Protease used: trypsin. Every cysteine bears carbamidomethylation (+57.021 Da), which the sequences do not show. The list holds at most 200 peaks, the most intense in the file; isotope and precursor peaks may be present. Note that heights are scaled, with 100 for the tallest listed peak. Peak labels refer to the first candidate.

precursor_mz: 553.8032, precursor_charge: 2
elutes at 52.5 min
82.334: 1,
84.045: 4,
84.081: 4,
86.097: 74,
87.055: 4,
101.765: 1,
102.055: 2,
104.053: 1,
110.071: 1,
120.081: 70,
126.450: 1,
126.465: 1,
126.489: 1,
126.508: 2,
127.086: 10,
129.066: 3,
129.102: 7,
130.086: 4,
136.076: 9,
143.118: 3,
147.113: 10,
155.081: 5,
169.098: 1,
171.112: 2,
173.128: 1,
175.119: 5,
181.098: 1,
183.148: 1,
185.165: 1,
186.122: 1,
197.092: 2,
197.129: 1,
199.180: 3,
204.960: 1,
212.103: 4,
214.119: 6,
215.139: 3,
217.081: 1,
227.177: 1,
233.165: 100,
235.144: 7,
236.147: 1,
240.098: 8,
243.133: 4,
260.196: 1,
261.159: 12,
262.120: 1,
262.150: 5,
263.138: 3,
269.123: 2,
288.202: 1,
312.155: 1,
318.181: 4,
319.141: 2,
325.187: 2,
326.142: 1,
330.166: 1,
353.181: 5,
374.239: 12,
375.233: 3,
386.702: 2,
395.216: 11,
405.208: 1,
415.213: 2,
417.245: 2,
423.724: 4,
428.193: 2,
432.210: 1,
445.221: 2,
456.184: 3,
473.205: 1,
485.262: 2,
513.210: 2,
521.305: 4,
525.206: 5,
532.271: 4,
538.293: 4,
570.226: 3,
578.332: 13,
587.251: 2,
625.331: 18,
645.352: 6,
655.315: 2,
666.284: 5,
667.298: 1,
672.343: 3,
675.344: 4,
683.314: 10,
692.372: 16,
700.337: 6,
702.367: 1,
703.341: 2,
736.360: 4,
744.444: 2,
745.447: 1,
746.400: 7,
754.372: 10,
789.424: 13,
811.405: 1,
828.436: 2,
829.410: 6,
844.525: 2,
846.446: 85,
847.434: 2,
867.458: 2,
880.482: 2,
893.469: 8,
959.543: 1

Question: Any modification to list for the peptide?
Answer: No, none to report.

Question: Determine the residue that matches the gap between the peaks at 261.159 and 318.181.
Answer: Measured gap 57.022 versus residue mass 57.021: a match to glycine (G).

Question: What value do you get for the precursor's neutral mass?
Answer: By the relation M = (m/z − 1.00728) × 2, M is 1105.592 Da.

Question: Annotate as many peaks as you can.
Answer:
* 147.11 = y1
* 260.20 = y2
* 374.24 = y3
* 521.31 = y4
* 578.33 = y5
* 692.37 = y6
* 789.42 = y7
* 395.22 = y7++
* 846.45 = y8
* 423.72 = y8++
* 261.16 = b2
* 318.18 = b3
* 129.10 = y1-H2O
* 130.09 = y1-NH3
* 675.34 = y6-NH3
* 386.70 = y7-NH3++
* 415.21 = y8-NH3++
* 233.17 = a2
* 127.09 = int(GP-CO)
* 143.12 = int(IG-CO)
* 155.08 = int(GP)
* 171.11 = int(IG)
* 212.10 = int(PN)
* 262.12 = int(FN)
* 269.12 = int(GPN)
* 319.14 = int(NGF)
* 84.08 = immonium K-NH3
* 86.10 = immonium L/I
* 87.06 = immonium N
* 120.08 = immonium F

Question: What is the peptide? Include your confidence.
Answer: FIGPNGFNIK
Confidence: 99%
Probable second peptide in the scan: VNFTIDEIR (2+), giving y1 175.12, b2 214.12, y2 288.20, y3 417.25, y4 532.27, y5 645.35, y6 746.40, y7 893.47